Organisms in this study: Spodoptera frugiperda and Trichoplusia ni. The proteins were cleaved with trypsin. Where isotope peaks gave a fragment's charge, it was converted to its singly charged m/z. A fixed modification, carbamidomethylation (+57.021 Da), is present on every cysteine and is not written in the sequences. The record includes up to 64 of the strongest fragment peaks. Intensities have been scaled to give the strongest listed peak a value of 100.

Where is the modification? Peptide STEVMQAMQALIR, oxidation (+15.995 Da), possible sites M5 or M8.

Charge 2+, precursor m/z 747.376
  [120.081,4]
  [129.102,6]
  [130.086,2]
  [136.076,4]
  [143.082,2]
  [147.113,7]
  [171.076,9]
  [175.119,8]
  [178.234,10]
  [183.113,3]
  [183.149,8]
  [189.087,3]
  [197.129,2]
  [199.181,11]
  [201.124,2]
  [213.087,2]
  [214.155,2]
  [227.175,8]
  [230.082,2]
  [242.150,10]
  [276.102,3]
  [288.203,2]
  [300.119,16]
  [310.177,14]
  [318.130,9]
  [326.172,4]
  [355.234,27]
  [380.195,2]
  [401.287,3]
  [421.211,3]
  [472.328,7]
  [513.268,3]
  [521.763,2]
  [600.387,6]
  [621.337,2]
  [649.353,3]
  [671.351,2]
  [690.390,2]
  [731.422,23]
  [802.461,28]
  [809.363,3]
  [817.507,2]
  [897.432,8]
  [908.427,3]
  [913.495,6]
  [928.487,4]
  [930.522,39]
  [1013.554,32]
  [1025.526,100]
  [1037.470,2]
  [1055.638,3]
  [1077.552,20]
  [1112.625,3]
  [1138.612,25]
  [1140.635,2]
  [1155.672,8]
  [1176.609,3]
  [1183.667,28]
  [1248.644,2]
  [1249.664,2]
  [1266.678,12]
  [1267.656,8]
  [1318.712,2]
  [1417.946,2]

STEVM[Oxidation]QAMQALIR, with M5 as the site. Placement on M5 fits y6 at 731.422, y7 at 802.461 and y8 at 930.522; placement on M8 does not.

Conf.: 0.99
Peak annotations:
b2-18 171.076
y1 175.119
b2 189.087
y2 288.203
b3-18 300.119
b3 318.130
y3 401.287
y4 472.328
y5 600.387
y6 731.422
y7 802.461
y8-17 913.495
y8 930.522
y9-64 1013.554
y9 1077.552
y10-64 1112.625